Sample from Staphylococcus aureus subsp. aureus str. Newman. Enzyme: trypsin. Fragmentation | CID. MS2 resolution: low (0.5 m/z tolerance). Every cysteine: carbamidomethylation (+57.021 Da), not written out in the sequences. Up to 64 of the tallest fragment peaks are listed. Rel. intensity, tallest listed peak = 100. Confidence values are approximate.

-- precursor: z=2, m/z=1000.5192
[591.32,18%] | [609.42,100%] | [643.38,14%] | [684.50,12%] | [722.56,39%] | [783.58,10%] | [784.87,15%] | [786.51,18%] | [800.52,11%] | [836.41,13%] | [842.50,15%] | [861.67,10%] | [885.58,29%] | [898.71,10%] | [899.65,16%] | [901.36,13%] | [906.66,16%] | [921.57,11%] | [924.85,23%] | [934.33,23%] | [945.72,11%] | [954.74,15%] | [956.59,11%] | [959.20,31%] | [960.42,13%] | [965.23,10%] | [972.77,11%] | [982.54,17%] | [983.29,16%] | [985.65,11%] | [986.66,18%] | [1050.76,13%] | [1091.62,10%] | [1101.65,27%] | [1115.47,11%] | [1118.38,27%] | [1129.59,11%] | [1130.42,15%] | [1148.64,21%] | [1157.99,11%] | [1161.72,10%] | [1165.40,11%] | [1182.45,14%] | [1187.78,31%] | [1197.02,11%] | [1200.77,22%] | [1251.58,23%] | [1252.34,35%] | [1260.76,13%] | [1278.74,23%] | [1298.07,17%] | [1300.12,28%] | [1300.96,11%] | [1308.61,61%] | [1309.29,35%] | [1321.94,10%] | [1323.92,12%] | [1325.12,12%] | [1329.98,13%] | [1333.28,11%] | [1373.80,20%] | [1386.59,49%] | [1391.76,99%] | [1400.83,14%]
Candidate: ILELMEAVDTYIPTPER[+10.0083]
Estimated confidence: 0.90
Other contenders: none in contention
Elemental formula: C83[13C]6H144N16[15N]4O29S | Monoisotopic mass: 1999.0211 Da | Backbone bonds with an ion: 7 of 16 | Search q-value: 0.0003 | Protein match: Elongation factor Tu (tuf, A6QEK0) | Location: 189-205 | Residues the ladder does not order: I1-M5, E6-A7, P13-R17
Matched peaks:
- y5, 609.42
- y6, 722.56
- y7, 885.58
- y8, 986.66
- y9, 1101.65
- y10, 1200.77
- y12, 1400.83
- b7, 800.52
- b8, 899.65
- b11, 1278.74
- b12, 1391.76
- b11-H2O, 1260.76
- b12-H2O, 1373.80